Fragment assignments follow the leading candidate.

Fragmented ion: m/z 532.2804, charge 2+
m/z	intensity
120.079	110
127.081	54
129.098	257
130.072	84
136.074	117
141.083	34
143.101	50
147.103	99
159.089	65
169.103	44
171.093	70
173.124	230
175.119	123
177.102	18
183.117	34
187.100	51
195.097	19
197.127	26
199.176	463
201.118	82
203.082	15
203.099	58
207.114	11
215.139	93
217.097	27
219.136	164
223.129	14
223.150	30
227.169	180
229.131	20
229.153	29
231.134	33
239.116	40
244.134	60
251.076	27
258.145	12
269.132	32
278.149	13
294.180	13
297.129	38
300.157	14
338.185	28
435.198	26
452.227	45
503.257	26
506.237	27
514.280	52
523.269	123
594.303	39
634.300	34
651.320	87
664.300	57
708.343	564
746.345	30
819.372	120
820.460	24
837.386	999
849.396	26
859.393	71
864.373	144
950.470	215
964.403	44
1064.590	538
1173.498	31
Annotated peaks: {"136.07": "immonium Y", "175.12": "y1", "300.16": "internal LEG", "338.19": "y2", "435.20": "y3-NH3", "452.23": "y3", "506.24": "y4-NH3", "523.27": "y4", "594.30": "y5", "634.30": "y6-NH3", "651.32": "y6", "708.34": "y7", "819.37": "y8-H2O", "837.39": "y8", "950.47": "y9"}
Ranked matches: {"ILEGGAANYR": "99%"}
Elemental formula: C46H74N14O15; Monoisotopic mass: 1062.5458 Da; Mass error: +0.4 ppm; Share of listed intensity explained: 41%; Backbone bonds with an ion: 9 of 9; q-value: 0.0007

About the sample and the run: Enzyme: trypsin.